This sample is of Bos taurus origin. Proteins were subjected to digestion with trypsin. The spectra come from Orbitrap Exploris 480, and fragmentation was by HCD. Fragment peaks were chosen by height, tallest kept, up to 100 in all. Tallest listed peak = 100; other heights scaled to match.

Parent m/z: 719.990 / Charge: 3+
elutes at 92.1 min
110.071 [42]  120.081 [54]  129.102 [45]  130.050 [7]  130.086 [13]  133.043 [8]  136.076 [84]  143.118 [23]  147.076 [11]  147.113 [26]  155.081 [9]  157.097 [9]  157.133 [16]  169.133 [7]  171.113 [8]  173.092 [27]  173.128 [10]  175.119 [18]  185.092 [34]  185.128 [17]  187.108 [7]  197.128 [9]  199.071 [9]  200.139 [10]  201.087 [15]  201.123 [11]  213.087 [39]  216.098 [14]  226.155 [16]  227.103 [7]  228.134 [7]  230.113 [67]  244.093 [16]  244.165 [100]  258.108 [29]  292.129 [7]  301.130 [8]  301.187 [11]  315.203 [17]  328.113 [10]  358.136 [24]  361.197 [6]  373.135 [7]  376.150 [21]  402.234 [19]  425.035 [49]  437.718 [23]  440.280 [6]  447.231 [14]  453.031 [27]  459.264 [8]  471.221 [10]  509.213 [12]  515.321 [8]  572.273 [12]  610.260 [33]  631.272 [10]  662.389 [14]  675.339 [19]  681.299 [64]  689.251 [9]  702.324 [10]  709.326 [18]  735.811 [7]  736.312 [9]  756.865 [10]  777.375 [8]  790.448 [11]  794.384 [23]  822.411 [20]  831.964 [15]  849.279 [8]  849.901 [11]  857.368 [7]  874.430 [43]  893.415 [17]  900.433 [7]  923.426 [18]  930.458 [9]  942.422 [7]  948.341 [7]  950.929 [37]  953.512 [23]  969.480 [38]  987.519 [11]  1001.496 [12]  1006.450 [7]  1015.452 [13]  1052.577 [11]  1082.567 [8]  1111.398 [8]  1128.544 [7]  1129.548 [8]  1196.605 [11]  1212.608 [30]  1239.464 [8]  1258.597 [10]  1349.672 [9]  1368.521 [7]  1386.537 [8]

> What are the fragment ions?
110.071 = imm H, 120.081 = imm F, 129.102 = y1-H2O+, 130.086 = y1-NH3+, 133.043 = imm C(cam), 136.076 = imm Y, 147.113 = y1+, 226.155 = y2-H2O+, 230.113 = a2+, 244.165 = y2+, 258.108 = b2+, 315.203 = y3+, 373.135 = b3+, 402.234 = y4+, 515.321 = y5+, 662.389 = y6+, 675.339 = y11++, 756.865 = y12++, 790.448 = y7+, 849.901 = y14++, 893.415 = y15++, 942.422 = y16-NH3++, 950.929 = y16++, 953.512 = y8+, 1006.450 = y17-H2O++, 1015.452 = y17++, 1052.577 = y9+, 1212.608 = y10+, 1349.672 = y11+, 1368.521 = b11+

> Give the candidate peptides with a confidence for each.
[Carbamidomethyl]-AEDSGEYHC[Carbamidomethyl]VYQFLSAPK (85%)

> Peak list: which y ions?
y1, y2, y3, y4, y5, y6, y7, y8, y9, y10, y11, y12, y14, y15, y16 and y17.

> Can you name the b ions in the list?
b2, b3 and b11.

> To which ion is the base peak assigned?
That peak, m/z 244.165, is y2+: the last 2 residues (PK), charge 1+.

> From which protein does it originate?
Neuroplastin (NPTN, A0A3Q1LL79), residues 210 to 227.